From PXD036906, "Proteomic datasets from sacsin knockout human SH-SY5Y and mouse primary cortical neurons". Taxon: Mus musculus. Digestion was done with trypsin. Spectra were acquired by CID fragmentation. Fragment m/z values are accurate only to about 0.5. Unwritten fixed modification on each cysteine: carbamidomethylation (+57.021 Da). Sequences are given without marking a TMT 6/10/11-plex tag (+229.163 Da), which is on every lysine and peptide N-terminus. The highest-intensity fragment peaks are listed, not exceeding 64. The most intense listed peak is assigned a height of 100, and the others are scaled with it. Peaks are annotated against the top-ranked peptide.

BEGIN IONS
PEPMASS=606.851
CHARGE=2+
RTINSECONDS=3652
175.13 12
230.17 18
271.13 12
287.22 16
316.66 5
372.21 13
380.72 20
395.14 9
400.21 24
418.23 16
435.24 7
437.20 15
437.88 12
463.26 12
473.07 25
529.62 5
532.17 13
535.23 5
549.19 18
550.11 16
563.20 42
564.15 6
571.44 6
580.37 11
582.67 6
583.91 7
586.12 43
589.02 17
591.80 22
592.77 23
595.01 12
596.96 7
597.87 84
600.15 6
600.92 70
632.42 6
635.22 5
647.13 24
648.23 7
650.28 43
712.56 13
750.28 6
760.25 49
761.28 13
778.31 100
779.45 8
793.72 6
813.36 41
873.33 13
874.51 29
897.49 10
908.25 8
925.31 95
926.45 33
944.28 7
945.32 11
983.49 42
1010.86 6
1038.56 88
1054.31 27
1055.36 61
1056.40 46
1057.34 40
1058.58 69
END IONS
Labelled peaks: y(1) +R (175.13) | y(3) +FL (435.24) | y(5) +SQ (650.28) | y(6) +Y (813.36) | y(7) +L (926.45) | b(1) +G (287.22) | b(2) +L (400.21) | b(5) +YSQ (778.31) | b(6) +F (925.31) | b(7) +L (1038.56) | y(2)-NH3 (271.13) | y(3)-NH3 (418.23) | y(5)-H2O^2 (316.66) | a(2) (372.21) | a(3) (535.23) | a(5) (750.28) | y(4) or b(3) (563.20) | prec-H2O^2 (597.87) | b(5)+i (779.45)
Matches: {"GLYSQFLR": "99%"}
PTMs: only the fixed ones
Molecular formula: C54[13C]4H90N13[15N]O14
Calculated mass: 1211.6865 Da
Explained intensity: 42%
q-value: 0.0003
Species: Mus musculus
Precursor neutral mass: 1211.687 Da
Residues whose order the peaks leave open: S4-Q5